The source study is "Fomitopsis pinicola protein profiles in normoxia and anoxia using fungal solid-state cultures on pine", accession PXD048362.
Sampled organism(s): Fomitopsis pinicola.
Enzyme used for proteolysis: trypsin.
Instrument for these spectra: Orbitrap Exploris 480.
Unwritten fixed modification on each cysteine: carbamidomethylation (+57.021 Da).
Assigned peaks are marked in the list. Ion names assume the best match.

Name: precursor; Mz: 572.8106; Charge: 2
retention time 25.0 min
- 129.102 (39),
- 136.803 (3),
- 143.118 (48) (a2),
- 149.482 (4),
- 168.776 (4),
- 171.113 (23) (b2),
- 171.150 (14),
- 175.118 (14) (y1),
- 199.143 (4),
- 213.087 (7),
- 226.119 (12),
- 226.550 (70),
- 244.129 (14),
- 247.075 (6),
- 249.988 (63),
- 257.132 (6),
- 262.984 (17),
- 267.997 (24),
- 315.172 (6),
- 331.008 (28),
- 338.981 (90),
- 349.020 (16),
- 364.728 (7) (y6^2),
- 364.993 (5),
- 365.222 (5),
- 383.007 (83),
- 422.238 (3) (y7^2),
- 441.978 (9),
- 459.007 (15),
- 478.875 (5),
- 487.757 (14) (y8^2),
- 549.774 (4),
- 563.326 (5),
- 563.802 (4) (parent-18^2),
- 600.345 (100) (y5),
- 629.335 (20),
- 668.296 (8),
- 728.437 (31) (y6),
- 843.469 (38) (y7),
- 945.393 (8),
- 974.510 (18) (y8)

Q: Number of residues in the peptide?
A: Number of residues: 10.

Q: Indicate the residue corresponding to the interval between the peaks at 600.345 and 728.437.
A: gap=128.092; residue=lysine (K); residue mass=128.095

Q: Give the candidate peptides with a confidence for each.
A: GLMDKPTNIR (very high, 99%)

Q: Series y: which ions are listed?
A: y1, y5, y6, y7 and y8.

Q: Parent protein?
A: Elongation factor 2 (FOMPIDRAFT_1023239, S8E972, Fomitopsis schrenkii), residues 11 to 20.

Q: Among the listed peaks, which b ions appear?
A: b2.